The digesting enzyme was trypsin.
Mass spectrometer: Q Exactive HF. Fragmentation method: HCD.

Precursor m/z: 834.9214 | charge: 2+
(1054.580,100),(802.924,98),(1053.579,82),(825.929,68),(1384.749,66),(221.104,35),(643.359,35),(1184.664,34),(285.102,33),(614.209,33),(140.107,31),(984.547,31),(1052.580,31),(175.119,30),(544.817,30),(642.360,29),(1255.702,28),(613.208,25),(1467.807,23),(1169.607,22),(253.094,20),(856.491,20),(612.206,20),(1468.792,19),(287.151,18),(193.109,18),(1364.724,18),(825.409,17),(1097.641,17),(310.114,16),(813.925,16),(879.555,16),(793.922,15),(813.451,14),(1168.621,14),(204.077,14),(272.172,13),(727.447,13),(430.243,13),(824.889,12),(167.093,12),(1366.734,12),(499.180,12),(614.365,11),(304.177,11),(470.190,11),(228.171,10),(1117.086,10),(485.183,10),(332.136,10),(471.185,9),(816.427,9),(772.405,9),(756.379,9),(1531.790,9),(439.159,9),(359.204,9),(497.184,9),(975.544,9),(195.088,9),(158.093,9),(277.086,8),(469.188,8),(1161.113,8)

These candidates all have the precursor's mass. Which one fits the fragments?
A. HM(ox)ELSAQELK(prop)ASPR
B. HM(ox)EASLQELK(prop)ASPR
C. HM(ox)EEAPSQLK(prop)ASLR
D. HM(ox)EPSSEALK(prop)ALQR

HM(ox)EASLQELK(prop)ASPR, option B.

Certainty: highly likely, 90%
Marked peaks:
y1: 175.12
y2: 272.17
y3: 359.20
y4: 430.24
y5: 614.37
y6: 727.45
y7: 856.49
y8: 984.55
y9: 1097.64
y10: 1184.66
y11: 1255.70
y12: 1384.75
y13: 1531.79
b2: 285.10
b4: 485.18
y1-NH3: 158.09
y12-H2O: 1366.73
b2-CH4SO: 221.10
parent-CH4SO^2: 802.92